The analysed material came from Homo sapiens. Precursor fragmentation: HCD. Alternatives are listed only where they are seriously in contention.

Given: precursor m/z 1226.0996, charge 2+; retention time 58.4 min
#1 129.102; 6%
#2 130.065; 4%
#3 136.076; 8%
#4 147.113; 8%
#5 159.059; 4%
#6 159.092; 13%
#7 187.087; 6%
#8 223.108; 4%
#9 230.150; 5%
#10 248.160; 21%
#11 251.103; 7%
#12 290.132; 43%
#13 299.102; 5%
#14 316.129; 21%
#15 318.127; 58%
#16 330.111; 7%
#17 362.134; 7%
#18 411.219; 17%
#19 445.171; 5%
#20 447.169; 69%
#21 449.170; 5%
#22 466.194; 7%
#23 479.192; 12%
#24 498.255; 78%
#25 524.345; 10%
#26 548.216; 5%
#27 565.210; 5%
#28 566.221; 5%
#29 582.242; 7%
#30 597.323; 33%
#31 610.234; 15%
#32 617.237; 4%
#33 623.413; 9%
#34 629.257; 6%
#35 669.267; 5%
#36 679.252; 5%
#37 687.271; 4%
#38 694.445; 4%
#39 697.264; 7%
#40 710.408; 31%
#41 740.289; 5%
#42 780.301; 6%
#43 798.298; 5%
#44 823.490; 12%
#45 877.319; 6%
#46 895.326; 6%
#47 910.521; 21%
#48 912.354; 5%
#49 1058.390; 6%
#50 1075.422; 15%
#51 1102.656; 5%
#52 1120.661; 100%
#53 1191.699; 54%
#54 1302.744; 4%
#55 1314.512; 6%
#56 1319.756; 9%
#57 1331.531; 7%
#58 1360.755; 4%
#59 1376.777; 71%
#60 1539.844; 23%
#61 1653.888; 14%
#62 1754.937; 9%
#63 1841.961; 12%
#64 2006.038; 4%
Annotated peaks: 147.113 = y1+ +K; 248.160 = y2+ +T; 411.219 = y3+ +Y; 498.255 = y4+ +S; 597.323 = y5+ +V; 710.408 = y6+ +L; 823.490 = y7+ +L; 910.521 = y8+ +S; 1120.661 = y10+ +PL; 1191.699 = y11+ +A; 1319.756 = y12+ +Q; 1376.777 = y13+ +G; 1539.844 = y14+ +Y; 1653.888 = y15+ +N; 1754.937 = y16+ +T; 1841.961 = y17+ +S; 318.127 = b2+ +MW; 447.169 = b3+ +E; 610.234 = b4+ +Y; 697.264 = b5+ +S; 912.354 = b7+ +TN; 1075.422 = b8+ +Y; 1331.531 = b11+ +GQA; 129.102 = y1-H2O+; 230.150 = y2-H2O+; 1102.656 = y10-H2O+; 679.252 = b5-H2O+; 780.301 = b6-H2O+; 895.326 = b7-NH3+; 1058.390 = b8-NH3+; 1314.512 = b11-NH3+; 290.132 = a2+; 582.242 = a4+; 669.267 = a5+; 223.108 = YS-CO internal; 251.103 = YS internal; 316.129 = WE internal; 466.194 = YSTN internal; 479.192 = WEY internal; 524.345 = PLSLL internal; 566.221 = WEYS internal; 623.413 = PLSLLV internal; 136.076 = immonium Y; 159.092 = immonium W
First choice: MWEYSTNYGQAPLSLLVSYTK (confident, 99%)
Mods: none; Elemental formula: C113H167N25O34S; Precursor error: +0.8 ppm; Explained intensity: 90%; Backbone bonds with an ion: 18 of 20; Organism: Homo sapiens; Neutral mass: 2450.185 Da; Order not shown by the fragments: M1-W2, P12-L13